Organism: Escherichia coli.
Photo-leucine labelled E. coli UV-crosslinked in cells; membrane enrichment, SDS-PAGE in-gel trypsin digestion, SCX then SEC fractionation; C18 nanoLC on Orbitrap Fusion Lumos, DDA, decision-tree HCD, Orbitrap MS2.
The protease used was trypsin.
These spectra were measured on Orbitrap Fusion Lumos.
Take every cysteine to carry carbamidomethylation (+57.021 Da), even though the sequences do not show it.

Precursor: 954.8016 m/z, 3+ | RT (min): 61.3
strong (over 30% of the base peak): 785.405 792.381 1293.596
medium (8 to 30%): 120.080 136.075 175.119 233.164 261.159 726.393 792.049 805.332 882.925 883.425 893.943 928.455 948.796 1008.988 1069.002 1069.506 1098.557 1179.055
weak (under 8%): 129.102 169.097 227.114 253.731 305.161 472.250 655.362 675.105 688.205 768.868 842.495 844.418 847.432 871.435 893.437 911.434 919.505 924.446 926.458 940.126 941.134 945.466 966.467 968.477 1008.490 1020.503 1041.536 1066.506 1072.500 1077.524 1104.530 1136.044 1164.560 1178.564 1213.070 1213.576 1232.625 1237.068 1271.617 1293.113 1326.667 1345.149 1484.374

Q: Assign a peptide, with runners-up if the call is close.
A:
* FLIDSRDTETDSRLDGLSDAFSVFR | high, 99%

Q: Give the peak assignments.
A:
175.12 y1
655.36 y5
726.39 y6
928.46 y8
1041.54 y9
1098.56 y10
1213.58 y11
1326.67 y12
785.41 y14^2+
893.44 y16^2+
1008.49 y18^2+
261.16 b2
847.43 b7
1077.52 b9
1178.56 b10
1293.60 b11
768.87 b13^2+
882.93 b15^2+
911.43 b16^2+
1069.00 b19^2+
1104.53 b20^2+
305.16 y2-NH3
1179.06 y21-NH3^2+
1293.11 y23-NH3^2+
1213.07 b22-NH3^2+
233.16 a2
948.80 precursor-H2O^3+
472.25 internal-IDSR
120.08 immonium F
883.43 b15^2+ 13C
893.94 y16^2+ 13C
1008.99 y18^2+ 13C
1069.51 b19^2+ 13C

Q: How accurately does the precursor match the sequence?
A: Theory gives m/z 954.8017; the error is then -0.1 ppm.